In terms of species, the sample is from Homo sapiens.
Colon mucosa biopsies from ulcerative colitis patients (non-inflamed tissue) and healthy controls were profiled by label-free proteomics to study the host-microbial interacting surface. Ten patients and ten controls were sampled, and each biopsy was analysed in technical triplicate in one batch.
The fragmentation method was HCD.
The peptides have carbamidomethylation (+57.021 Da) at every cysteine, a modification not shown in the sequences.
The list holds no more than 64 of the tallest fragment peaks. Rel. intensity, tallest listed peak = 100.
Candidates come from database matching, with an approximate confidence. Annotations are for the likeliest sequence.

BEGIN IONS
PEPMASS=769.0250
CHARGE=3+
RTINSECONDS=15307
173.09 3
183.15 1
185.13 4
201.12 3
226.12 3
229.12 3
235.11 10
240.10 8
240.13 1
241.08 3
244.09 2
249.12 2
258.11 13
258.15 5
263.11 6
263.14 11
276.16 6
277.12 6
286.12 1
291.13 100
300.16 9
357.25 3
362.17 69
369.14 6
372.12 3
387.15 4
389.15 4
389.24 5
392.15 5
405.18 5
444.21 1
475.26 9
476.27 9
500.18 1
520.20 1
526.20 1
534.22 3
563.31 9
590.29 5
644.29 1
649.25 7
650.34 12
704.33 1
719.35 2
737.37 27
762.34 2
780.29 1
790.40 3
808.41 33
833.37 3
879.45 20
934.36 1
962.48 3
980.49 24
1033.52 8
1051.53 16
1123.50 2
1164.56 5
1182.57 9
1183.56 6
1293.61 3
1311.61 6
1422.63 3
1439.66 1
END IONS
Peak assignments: 808.41 -> y8, 737.37 -> y7, 980.49 -> y10, 879.45 -> y9, 1051.53 -> y11, 650.34 -> y6, 563.31 -> y5, 300.16 -> internal-ALD, 1182.57 -> y12, 476.27 -> y4, 1033.52 -> y11-H2O, 276.16 -> y2, 1311.61 -> y13, 392.15 -> internal-DFE, 389.24 -> y3, 258.15 -> y2-H2O, 1164.56 -> y12-H2O, 962.48 -> y10-H2O, 790.40 -> y8-H2O, 1293.61 -> y13-H2O, 1123.50 -> b9, 719.35 -> y7-H2O, 520.20 -> internal-FENE, 704.33 -> y14-H2O 2+
Candidate sequences:
#1 [+42.0106]-YVALDFENEMATAASSSSLEK - confident
PTMs: acetylation on the N-terminus | Formula: C99H153N23O38S | Error: +2.8 ppm | Explained intensity: 41% | Observed mass: 2304.053 Da | Residues the ladder does not order: Y1-N8, E20-K21